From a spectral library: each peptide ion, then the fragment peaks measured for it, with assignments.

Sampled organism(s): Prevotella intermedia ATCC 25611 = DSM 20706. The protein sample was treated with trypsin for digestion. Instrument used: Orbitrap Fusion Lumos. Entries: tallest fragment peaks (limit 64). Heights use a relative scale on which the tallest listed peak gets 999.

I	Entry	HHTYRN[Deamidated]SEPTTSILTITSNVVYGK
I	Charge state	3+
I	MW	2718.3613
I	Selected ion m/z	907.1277
Product m/z;Relative intensity;label
110.071;655;imm. H
120.080;192;
129.102;438;y1-H2O
130.086;151;y1-NH3
136.076;507;imm. Y
147.113;301;y1
175.119;203;
186.123;122;y2-H2O
187.144;152;internal LT-CO
199.180;125;internal IL-CO
204.134;558;y2
215.139;158;internal LT
223.155;147;
227.176;150;internal IL
258.099;365;
275.125;642;b2
317.219;134;
367.198;815;y3
402.199;204;internal TSNV
405.686;166;b6++
430.173;131;
466.267;429;y4
513.723;190;b8++
536.245;133;internal TYRN[Deamidated]
598.320;121;
620.275;199;
654.293;286;b11-H2O++
663.302;150;b11++
679.380;160;y6
684.802;116;
685.817;155;
688.804;399;
689.305;419;
697.809;999;b12-H2O++
706.814;686;b12++
713.348;153;
729.416;128;
740.854;134;
749.358;293;
754.349;522;b13-H2O++
760.877;190;
763.356;406;b13++
766.410;305;y7
810.366;429;b6
810.893;118;b14-H2O++
819.900;354;b14++
861.418;593;b15-H2O++
867.459;665;y8
870.421;200;b15++
870.922;248;b15++ M+1
917.961;122;b16-H2O++
968.486;128;b17-H2O++
968.975;129;b17-NH3++
980.539;226;y9
1026.440;445;b8
1078.526;148;
1081.588;640;y10
1085.652;158;
1156.694;186;
1194.674;397;y11
1224.135;158;
1394.610;171;b12-H2O
1395.613;214;b12-H2O M+1
1638.785;131;b14
Probability correct: 95%

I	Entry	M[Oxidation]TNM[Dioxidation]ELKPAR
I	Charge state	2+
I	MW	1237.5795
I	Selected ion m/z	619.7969
Product m/z;Relative intensity;label
101.070;83;
110.071;96;
115.086;50;
129.102;259;
136.075;57;
143.081;39;
147.112;100;
173.128;100;
175.118;318;y1
178.241;78;
226.117;41;
237.090;74;
249.090;107;b2
265.084;67;
271.140;55;
272.171;39;
326.181;45;y3-NH3
338.181;56;
343.208;999;y3
379.127;58;internal TNM[Dioxidation]
462.164;39;b4-CH4SO
471.303;295;y4
487.756;60;
488.736;45;
490.268;56;
495.755;113;y8++
519.252;48;
526.164;62;b4
537.279;81;
546.279;56;y9++
551.268;46;
566.285;51;
570.241;39;
578.791;92;
579.289;116;
579.747;49;
584.387;230;y5
587.797;637;prec-CH4SO++
590.305;112;
599.288;68;
602.277;45;
610.304;72;
610.800;117;
611.297;157;
622.308;46;
638.179;39;b5-NH3
647.331;43;
647.820;97;
655.205;81;b5
703.858;41;
704.360;67;
713.430;170;y6
760.901;108;
762.363;45;
792.905;39;
796.467;56;
824.930;54;
860.460;40;
876.456;87;y7
973.487;76;
990.502;161;y8
1091.544;43;y9
1092.547;45;y9 M+1
1102.527;40;
Probability correct: 90%